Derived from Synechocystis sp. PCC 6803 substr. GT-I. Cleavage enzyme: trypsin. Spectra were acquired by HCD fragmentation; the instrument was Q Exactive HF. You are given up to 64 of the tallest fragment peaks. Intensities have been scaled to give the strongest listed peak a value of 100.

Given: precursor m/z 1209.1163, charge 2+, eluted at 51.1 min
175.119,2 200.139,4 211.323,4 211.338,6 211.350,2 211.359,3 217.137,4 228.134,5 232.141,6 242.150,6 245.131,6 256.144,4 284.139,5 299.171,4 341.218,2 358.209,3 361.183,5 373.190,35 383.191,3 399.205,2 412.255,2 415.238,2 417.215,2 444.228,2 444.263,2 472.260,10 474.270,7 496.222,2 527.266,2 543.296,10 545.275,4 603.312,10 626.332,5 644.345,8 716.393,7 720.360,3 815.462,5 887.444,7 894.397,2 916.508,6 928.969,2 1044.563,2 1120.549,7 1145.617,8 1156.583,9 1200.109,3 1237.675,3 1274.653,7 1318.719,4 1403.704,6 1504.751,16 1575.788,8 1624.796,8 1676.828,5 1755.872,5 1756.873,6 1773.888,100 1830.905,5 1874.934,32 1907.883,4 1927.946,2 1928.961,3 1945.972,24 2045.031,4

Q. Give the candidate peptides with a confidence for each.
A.
1. MLQVATPTATEETQTVIEIEGR (confident)

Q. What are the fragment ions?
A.
  175.119 y1
  200.139 int(QV-CO)
  217.137 a2
  228.134 int(QV)
  232.141 y2
  242.150 int(LQ)
  245.131 b2
  299.171 int(QVA)
  341.218 int(LQV)
  361.183 y3
  373.190 b3
  412.255 int(LQVA)
  444.263 a4
  472.260 b4
  474.270 y4
  543.296 b5
  603.312 y5
  626.332 b6-H2O
  644.345 b6
  716.393 y6
  815.462 y7
  887.444 y16++
  916.508 y8
  928.969 y17-H2O++
  1044.563 y9
  1145.617 y10
  1200.109 p-H2O++
  1274.653 y11
  1403.704 y12
  1504.751 y13
  1575.788 y14
  1676.828 y15
  1755.872 y16-H2O
  1756.873 y16-NH3
  1773.888 y16
  1874.934 y17
  1927.946 y18-H2O
  1928.961 y18-NH3
  1945.972 y18
  2045.031 y19

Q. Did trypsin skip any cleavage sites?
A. It has none.

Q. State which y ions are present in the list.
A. y1, y2, y3, y4, y5, y6, y7, y8, y9, y10, y11, y12, y13, y14, y15, y16, y17, y18 and y19.

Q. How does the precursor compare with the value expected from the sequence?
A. Calc. m/z 1209.1151, error +1.0 ppm.